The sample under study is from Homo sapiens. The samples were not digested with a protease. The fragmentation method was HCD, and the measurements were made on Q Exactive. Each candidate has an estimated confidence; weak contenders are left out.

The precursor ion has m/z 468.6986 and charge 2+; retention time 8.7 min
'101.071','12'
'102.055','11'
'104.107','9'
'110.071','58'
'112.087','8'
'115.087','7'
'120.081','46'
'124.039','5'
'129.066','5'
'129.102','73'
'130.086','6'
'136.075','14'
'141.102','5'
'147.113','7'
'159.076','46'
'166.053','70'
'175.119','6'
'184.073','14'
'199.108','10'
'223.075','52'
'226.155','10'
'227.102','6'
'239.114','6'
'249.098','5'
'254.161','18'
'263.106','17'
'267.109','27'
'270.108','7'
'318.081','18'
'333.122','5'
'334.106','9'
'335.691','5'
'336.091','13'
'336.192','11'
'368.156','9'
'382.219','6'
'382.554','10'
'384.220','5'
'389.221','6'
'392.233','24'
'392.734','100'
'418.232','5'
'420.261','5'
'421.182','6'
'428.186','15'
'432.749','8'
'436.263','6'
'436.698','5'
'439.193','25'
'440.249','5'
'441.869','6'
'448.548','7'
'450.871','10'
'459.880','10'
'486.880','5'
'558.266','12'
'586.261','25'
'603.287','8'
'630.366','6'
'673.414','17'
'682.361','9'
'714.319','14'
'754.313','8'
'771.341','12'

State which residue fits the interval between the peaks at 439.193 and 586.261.
They sit 147.068 apart, and that matches phenylalanine (F) (residue mass 147.068).

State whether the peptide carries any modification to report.
Yes: oxidation on M8.

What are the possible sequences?
1. HETAFQGM(+15.99): very high, 99%

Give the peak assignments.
{"y1+": 166.053, "y2+": 223.075, "b2+": 267.109, "b3+": 368.156, "b4+": 439.193, "b5+": 586.261, "b6+": 714.319, "b7+": 771.341, "y2-CH4SO+": 159.076, "y3-H2O+": 333.122, "y3-NH3+": 334.106, "b2-H2O+": 249.098, "b4-H2O+": 421.182, "b7-NH3+": 754.313, "a2+": 239.114, "a5+": 558.266, "precursor-CH4SO++": 436.698, "immonium Q": 101.071, "immonium E": 102.055, "immonium H": 110.071, "immonium F": 120.081}

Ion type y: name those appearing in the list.
y1 and y2.

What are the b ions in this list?
b2, b3, b4, b5, b6 and b7.

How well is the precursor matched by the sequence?
The m/z calculates to 468.6976, so the error is +2.1 ppm.